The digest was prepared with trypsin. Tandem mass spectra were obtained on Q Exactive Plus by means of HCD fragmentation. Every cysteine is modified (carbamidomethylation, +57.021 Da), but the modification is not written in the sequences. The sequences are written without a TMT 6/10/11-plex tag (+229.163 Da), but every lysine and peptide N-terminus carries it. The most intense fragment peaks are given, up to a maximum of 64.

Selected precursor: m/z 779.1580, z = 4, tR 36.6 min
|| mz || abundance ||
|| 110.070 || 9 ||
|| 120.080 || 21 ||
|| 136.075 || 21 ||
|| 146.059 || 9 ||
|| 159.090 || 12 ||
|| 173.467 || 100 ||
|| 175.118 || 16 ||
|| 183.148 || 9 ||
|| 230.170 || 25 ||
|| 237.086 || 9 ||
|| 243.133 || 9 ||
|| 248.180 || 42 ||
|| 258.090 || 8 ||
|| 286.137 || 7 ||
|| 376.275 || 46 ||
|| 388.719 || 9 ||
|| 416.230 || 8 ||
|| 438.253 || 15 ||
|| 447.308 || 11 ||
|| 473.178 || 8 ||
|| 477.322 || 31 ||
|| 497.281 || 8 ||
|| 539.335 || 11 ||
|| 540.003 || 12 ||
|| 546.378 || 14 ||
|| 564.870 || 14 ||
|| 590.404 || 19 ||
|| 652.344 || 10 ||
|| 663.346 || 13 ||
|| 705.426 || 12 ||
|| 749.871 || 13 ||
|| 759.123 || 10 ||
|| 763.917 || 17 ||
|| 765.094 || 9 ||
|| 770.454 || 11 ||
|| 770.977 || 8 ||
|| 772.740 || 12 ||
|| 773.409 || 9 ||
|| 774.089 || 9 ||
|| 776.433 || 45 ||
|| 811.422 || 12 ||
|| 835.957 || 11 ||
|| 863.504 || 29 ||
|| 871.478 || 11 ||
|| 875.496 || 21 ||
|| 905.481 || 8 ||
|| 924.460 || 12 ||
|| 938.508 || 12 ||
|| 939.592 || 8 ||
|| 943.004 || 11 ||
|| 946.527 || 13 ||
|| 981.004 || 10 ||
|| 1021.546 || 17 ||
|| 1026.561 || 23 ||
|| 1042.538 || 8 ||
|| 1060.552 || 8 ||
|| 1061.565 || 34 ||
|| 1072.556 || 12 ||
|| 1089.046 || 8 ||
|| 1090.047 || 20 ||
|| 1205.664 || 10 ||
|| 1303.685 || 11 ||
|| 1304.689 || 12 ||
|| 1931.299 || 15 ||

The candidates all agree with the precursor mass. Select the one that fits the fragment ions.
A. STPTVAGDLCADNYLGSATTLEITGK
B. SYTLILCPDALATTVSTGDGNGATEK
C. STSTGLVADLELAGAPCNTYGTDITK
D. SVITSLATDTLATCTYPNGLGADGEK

C
b and y ion matches: 1 for A, 2 for B, 13 for C and 1 for D.

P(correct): 99%
Annotation: 376.275: y1 | 477.322: y2 | 590.404: y3 | 705.426: y4 | 863.504: y6 | 1026.561: y7 | 749.871: y11++ | 663.346: b5 | 776.433: b6 | 875.496: b7 | 946.527: b8 | 1061.565: b9 | 1303.685: b11 | 286.137: internal VAD | 473.178: internal PCNT | 136.075: imm Y | 230.170: cleaved tag | 1304.689: b11 M+1